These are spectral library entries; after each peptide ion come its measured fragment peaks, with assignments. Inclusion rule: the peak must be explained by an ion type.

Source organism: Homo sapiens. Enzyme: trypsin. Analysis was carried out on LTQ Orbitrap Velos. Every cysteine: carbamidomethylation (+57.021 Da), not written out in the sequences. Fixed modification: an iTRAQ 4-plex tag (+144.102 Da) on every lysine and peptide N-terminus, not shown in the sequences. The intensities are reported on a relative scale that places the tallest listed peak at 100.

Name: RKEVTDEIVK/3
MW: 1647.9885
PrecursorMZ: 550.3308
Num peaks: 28
145.107 5 intact tag
287.205 2 b(2)^2
291.213 35 y(1)
343.214 4 b(3)-NH3^2
351.726 18 b(3)^2
392.747 3 b(4)-NH3^2
401.261 6 b(4)^2
442.779 8 b(5)-H2O^2
451.784 5 b(5)^2
500.292 5 b(6)-H2O^2
500.785 14 b(6)-NH3^2
503.365 16 y(3)
509.297 100 b(6)^2
544.329 17 parent-H2O^3
544.660 32 parent-NH3^3
564.809 2 b(7)-H2O^2
565.305 8 b(7)-NH3^2
573.818 41 b(7)^2
614.396 11 y(4)-H2O
630.358 16 b(8)^2
632.406 35 y(4)
674.896 3 y(9)^2
679.893 6 b(9)^2
702.445 2 b(3)
747.434 8 y(5)
848.479 4 y(6)
1017.586 2 b(6)
1146.628 4 b(7)
Estimated confidence: 99%

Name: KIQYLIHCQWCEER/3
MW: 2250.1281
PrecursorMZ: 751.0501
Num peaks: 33
110.071 100 immonium H
133.043 5 immonium C(cam)
136.075 17 immonium Y
145.108 18 intact tag
159.091 5 immonium W
175.119 34 y(1)
223.155 5 IH-CO internal
251.150 10 IH internal
289.096 6 CQ internal
298.096 9 HC internal
304.161 39 y(2)
329.728 36 b(3)^2
411.259 57 b(4)^2
467.802 62 b(5)^2
524.344 15 b(6)^2
530.390 9 b(2)
592.873 15 b(7)^2
593.233 18 y(4)
602.734 45 y(8)^2
658.449 24 b(3)
736.916 9 b(9)^2
745.374 6 parent-NH3^3
779.312 34 y(5)
793.519 12 a(4)
821.514 41 b(4)
890.342 12 y(6)-NH3
906.603 9 a(5)
907.370 28 y(6)
934.597 53 b(5)
1047.683 20 b(6)
1067.403 21 y(7)
1204.459 31 y(8)
1317.546 8 y(9)
Estimated confidence: 99%

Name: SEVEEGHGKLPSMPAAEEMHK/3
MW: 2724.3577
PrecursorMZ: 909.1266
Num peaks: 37
110.071 13 immonium H
145.107 16 intact tag
232.141 9 b(1)
291.215 40 y(1)
330.226 4 GK internal
333.187 5 a(2)
361.184 28 b(2)
428.274 29 y(2)
432.256 7 a(3)
460.251 25 b(3)
528.767 17 y(8)^2
559.314 23 y(3)
589.295 26 b(4)
612.319 5 b(9)-H2O^2
621.321 100 b(9)^2
668.860 5 b(10)-H2O^2
677.864 59 b(10)^2
686.325 6 y(11)^2
688.356 11 y(4)
718.336 19 b(5)
760.900 25 b(12)-H2O^2
769.904 10 b(12)^2
775.356 13 b(6)
817.399 10 y(5)
826.423 12 b(13)-H2O^2
835.431 11 b(13)^2
884.427 8 a(7)
888.433 11 y(6)
903.117 9 parent-H2O^3
907.482 8 y(14)^2
912.420 10 b(7)
913.412 5 b(7)+i
1056.526 20 y(8)
1187.564 5 y(9)
1241.635 5 b(9)
1354.715 9 b(10)
1371.651 43 y(11)
Estimated confidence: 99%